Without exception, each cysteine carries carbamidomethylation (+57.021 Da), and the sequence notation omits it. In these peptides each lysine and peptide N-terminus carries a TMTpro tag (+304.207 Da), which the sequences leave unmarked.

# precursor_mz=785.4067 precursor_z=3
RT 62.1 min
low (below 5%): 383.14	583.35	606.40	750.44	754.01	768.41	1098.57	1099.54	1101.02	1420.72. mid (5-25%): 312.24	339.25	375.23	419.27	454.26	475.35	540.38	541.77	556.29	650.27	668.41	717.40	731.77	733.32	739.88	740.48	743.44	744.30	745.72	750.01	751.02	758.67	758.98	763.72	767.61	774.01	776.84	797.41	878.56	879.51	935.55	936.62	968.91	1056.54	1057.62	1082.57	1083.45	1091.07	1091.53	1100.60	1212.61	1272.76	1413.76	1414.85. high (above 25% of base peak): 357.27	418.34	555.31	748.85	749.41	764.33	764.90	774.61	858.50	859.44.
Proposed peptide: IGPGNDPTSEM[Oxidation]GPLITAAHR
Estimated confidence: 0.99
Modified residues: oxidation on M11; Precursor error: -1.6 ppm; Matched intensity: 46%; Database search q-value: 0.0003; Protein match: methylmalonate-semialdehyde dehydrogenase (CoA acylating) (KY5_2882c, A0A291Q7Y1); Position in protein: 311-330; Taxon: Streptomyces formicae; Stretches of unproven order: P3-N5, P7-T8, P13-L14, H19-R20
Peak identities:
312.24 → y2
383.14 → y3
418.34 → b1
419.27 → b1 iso1
454.26 → y4
475.35 → b2
541.77 → y10^2
555.31 → y5
556.29 → y5 iso1
606.40 → y11^2
650.27 → y12^2 or y6-H2O
668.41 → y6
739.88 → y14-H2O^2
743.44 → b5
744.30 → b5 iso1
748.85 → y14^2
797.41 → y15-H2O^2
858.50 → b6
859.44 → b6 iso1
878.56 → y8
879.51 → y8 iso1
935.55 → y9
936.62 → y9 iso1
968.91 → y19^2
1056.54 → b8
1057.62 → b8 iso1
1082.57 → y10
1083.45 → y10 iso1
1272.76 → b10

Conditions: The sample was obtained from Streptomyces formicae. Sample details: material: whole-cell biomass; medium: SFM agar; time: 5 days growth. Proteolysis: trypsin. MS instrument: Orbitrap Eclipse | fragmentation: CID. Fragment tolerance: 0.5 m/z.